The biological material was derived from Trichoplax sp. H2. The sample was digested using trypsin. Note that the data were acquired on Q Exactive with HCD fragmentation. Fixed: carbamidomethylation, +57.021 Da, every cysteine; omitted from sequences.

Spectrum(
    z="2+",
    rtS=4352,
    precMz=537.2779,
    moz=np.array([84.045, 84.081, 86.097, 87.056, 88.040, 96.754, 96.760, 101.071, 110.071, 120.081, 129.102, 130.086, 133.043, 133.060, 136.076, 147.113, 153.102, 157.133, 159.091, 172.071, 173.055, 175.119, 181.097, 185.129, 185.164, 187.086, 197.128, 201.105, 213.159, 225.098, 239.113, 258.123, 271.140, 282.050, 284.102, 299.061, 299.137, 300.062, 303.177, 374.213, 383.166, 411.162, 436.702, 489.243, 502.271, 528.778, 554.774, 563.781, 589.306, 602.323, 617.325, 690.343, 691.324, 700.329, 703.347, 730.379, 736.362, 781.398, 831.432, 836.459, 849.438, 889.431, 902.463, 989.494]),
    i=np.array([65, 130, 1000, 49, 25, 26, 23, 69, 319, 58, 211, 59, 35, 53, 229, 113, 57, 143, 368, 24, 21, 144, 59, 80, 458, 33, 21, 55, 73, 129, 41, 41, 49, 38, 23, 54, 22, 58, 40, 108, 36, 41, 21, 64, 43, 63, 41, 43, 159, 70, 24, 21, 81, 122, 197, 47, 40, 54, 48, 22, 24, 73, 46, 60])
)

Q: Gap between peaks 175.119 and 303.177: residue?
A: The match is glutamine (Q): gap 128.058, residue mass 128.059.

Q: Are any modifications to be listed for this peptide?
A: None.

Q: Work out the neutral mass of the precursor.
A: The value is 1072.541 Da, the product of (m/z − 1.00728) and 2.

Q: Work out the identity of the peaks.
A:
- 84.045: Imm-Q-NH3
- 86.097: Imm-L/I
- 87.056: Imm-N
- 101.071: Imm-Q
- 157.133: a2
- 159.091: Imm-W
- 175.119: y1
- 185.129: b2
- 303.177: y2
- 436.702: y7-NH3 2+
- 502.271: y4
- 589.306: y5
- 703.347: y6
- 889.431: y7

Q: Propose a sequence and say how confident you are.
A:
- LAWNSAQQR (secure, 98%)
Looks chimeric with: VIGTDHSATQLDQAR (3+, m/z 537.94): b2 213.159, y3 374.213, y4 489.243, y5 602.323, y6 730.379, y7 831.432, y8 902.463